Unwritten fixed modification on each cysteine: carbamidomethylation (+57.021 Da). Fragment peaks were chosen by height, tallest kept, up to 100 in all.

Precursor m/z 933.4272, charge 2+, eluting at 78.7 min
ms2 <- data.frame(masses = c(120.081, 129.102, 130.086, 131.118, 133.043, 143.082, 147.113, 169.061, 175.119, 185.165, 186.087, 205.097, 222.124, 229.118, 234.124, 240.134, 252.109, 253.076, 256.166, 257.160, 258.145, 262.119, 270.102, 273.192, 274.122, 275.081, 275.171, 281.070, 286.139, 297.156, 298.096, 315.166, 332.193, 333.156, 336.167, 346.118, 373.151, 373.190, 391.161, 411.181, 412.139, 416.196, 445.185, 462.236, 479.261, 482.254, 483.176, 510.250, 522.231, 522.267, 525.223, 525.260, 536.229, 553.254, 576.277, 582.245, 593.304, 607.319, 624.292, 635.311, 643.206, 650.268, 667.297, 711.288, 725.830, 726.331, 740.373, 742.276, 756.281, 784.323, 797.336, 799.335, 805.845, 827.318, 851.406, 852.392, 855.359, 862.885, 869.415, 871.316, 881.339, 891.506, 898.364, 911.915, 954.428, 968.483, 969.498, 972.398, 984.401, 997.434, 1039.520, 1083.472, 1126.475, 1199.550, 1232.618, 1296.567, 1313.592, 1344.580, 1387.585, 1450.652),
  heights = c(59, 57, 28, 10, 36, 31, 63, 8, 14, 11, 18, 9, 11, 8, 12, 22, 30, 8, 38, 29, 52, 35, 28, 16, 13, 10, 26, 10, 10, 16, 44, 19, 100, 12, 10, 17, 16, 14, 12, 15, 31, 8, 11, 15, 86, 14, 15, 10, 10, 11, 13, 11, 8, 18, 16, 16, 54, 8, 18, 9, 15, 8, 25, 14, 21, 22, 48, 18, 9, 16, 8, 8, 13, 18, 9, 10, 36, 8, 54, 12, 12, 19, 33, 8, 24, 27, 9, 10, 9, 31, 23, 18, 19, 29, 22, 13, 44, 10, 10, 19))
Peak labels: 147.113 -> y1, 275.171 -> y2, 332.193 -> y3, 479.261 -> y4, 593.304 -> y5, 740.373 -> y6, 869.415 -> y7, 968.483 -> y8, 1039.520 -> y9, 1199.550 -> y10, 1313.592 -> y11, 1450.652 -> y12, 725.830 -> y12++, 805.845 -> y13++, 143.082 -> b1, 256.166 -> b2, 416.196 -> b3, 553.254 -> b4, 667.297 -> b5, 898.364 -> b7, 997.434 -> b8, 1126.475 -> b9, 1387.585 -> b11, 129.102 -> y1-H2O, 130.086 -> y1-NH3, 257.160 -> y2-H2O, 258.145 -> y2-NH3, 315.166 -> y3-NH3, 462.236 -> y4-NH3, 576.277 -> y5-NH3, 851.406 -> y7-H2O, 852.392 -> y7-NH3, 1296.567 -> y11-NH3, 797.336 -> y13-NH3++, 650.268 -> b5-NH3, 881.339 -> b7-NH3, 525.260 -> a4, 186.087 -> int. GQ, 205.097 -> int. FG, 229.118 -> int. VE, 234.124 -> int. FN-CO, 252.109 -> int. HN, 262.119 -> int. FN, 270.102 -> int. CH-CO, 274.122 -> int. LC, 275.081 -> int. NC, 298.096 -> int. CH, 333.156 -> int. FGQ, 346.118 -> int. NCA, 373.151 -> int. EFN-H2O, 391.161 -> int. EFN, 411.181 -> int. LCH, 412.139 -> int. CHN, 445.185 -> int. NCAV, 483.176 -> int. HNCA, 525.223 -> int. LCHN, 120.081 -> F immonium, 133.043 -> C(cam) immonium, 726.331 -> y12++ isotope
Matches:
1) [Carbamyl]-VLCHNCAVEFNFGQK - 0.99
Chemical formula: C80H120N24O24S2; Monoisotopic mass: 1864.8349 Da; Error: +2.7 ppm; Neutral mass: 1864.840 Da

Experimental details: Material from Homo sapiens was analysed. Conditions of this sample: clinical group: histologically normal; time: fetal; material: brain; extract: basic reversed-phase peptide fractionation; method: basic reversed-phase fractionation, LTQ Orbitrap Elite; fraction: 17. MS2 fragmentation method: HCD.